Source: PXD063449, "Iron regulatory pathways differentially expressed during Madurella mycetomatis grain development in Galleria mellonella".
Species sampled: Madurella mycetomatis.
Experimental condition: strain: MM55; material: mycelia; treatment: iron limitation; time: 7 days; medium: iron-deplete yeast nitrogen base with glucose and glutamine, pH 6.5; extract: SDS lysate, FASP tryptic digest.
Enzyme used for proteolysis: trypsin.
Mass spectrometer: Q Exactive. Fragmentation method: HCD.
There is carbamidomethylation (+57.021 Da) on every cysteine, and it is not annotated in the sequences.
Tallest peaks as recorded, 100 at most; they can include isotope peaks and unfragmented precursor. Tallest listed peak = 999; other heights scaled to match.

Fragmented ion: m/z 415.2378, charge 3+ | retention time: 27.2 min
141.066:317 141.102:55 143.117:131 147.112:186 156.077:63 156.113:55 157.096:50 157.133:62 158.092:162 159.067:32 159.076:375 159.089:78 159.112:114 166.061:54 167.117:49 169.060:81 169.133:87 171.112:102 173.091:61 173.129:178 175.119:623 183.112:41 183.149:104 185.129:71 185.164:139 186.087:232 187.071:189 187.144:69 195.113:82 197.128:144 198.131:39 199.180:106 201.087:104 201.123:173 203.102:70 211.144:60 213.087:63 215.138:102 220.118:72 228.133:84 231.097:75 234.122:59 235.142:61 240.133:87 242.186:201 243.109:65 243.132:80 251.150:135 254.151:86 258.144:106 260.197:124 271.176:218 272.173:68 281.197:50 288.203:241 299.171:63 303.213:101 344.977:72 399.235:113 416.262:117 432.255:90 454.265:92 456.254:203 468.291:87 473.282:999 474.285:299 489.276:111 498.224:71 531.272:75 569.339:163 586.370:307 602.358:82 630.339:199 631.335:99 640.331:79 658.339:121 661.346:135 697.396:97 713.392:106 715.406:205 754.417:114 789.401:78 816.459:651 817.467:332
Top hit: GELKTELGQLR (secure)
Mods: none
Formula: C53H94N16O18
Calculated mass: 1242.6932 Da
Precursor error: -1.3 ppm
Intensity explained: 56%
Backbone bonds with an ion: 7 of 10
Species: Madurella mycetomatis
Measured neutral mass: 1242.692 Da
Termini: one end was not made by the enzyme
Assignments: internal-LG-CO (143.117), y1-NH3 (158.092), a2 (159.076), b2-H2O (169.060), internal-LG (171.112), y1 (175.119), internal-GQ (186.087), b2 (187.071), internal-TE-CO (203.102), internal-TE-H2O (213.087), internal-EL-CO (215.138), internal-TE (231.097), internal-LK (242.186), internal-EL (243.132), y2-NH3 (271.176), y2 (288.203), internal-LGQ (299.171), y3-NH3 (399.235), y4-NH3 (456.254), y4 (473.282), y4 13C (474.285), y5-NH3 (569.339), y5 (586.370), b6-H2O (640.331), b6 (658.339), y6-H2O (697.396), y6 (715.406), y7 (816.459), y7 13C (817.467)